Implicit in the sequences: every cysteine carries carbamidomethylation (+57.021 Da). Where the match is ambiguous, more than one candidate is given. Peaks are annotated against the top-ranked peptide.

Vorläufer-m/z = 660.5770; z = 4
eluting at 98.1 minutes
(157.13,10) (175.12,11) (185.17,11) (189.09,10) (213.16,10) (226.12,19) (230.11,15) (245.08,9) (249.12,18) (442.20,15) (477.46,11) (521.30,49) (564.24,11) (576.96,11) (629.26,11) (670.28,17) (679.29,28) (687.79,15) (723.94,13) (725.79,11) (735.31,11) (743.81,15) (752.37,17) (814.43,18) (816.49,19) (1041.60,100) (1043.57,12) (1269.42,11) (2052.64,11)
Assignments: 816.49 y7, 1041.60 y9, 521.30 y9++, 814.43 y14++, 752.37 b6, 442.20 b7++, 564.24 b9++, 679.29 b11++, 670.28 b11-H2O++, 226.12 int PQ, 230.11 int TQ
ID: HKDLEEMEDETQLPQLEVEAKK
Confidence in the match: fairly high, 90%
Elemental formula: C112H183N29O42S
Calculated monoisotopic mass: 2638.2796 Da
Error: -0.3 ppm
Bonds covered: 7 of 21
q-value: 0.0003
Source protein: Succinate--CoA ligase [ADP-forming] subunit beta (sucC, O67546)
Protein positions: 222-243
Measured neutral mass: 2638.279 Da
Order taken from the database: H1-E6, E10-T11, Q12-L13, P14-Q15, L16-K22

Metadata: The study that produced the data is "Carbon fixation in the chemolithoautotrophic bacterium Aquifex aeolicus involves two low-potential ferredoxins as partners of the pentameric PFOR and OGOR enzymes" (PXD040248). Sampled organism(s): Aquifex aeolicus. Cells lysed, total soluble and membrane proteins solubilised in 5% SDS, trypsin digested on S-Trap micro columns; nano-LC C18 (EASY-spray) on Q Exactive Plus, top-10 data-dependent acquisition, Proteome Discoverer/Sequest search. The sample: strain: VF5; material: cells; medium: SME mineral medium with H2/CO2 and thiosulfate; time: late exponential phase; extract: soluble fraction. Digestion: trypsin. Tandem mass spectra were obtained by HCD.